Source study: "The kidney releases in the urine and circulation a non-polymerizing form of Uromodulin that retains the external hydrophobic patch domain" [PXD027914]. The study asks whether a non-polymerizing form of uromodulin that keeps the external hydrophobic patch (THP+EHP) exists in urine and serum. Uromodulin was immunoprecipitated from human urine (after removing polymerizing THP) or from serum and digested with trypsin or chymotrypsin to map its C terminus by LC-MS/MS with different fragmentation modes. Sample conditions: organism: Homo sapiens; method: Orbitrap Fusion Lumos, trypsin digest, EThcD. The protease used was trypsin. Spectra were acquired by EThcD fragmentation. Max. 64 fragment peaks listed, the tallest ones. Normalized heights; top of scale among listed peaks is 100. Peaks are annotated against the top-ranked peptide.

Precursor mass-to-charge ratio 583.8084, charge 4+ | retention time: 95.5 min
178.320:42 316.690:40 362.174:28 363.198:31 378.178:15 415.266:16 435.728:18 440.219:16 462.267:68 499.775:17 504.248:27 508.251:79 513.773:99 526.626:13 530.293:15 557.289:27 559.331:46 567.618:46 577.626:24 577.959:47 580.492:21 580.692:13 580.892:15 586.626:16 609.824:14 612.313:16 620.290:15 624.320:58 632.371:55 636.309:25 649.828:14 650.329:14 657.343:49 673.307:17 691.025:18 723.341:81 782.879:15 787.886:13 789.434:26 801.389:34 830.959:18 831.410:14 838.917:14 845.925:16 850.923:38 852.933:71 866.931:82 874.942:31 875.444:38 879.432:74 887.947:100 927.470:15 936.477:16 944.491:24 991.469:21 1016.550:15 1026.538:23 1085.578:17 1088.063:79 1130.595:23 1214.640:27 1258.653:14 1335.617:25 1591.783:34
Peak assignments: 363.198 = y3, 462.267 = y4, 632.371 = y6, 316.690 = y6^2, 789.434 = y15^2, 526.626 = y15^3, 559.331 = z5, 830.959 = z16^2, 1016.550 = z20^2, 378.178 = b7^2, 801.389 = b15^2, 850.923 = b16^2, 567.618 = b16^3, 879.432 = b17^2, 586.626 = b17^3, 624.320 = b18^3, 657.343 = b19^3, 691.025 = b20^3, 673.307 = c6, 609.824 = c11^2, 887.947 = c17^2, 944.491 = c18^2, 1088.063 = c21^2, 927.470 = b18-NH3^2
Candidate: M[Oxidation]HNISGVPVLHDGDLVGIVTSR [0.99]
Modifications: oxidation on M1; Chemical formula: C100H166N30O32S; Bond coverage: 11 of 21; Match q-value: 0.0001; Observed mass: 2331.204 Da; Residues whose order the peaks leave open: M1-H2, N3-G6, P8-H11, D12-L15
Looks chimeric with: ALVNNMVQGVSQGFER (3+, m/z 583.63): 508.251 = y4, 636.309 = y5, 723.341 = y6, 1026.538 = b10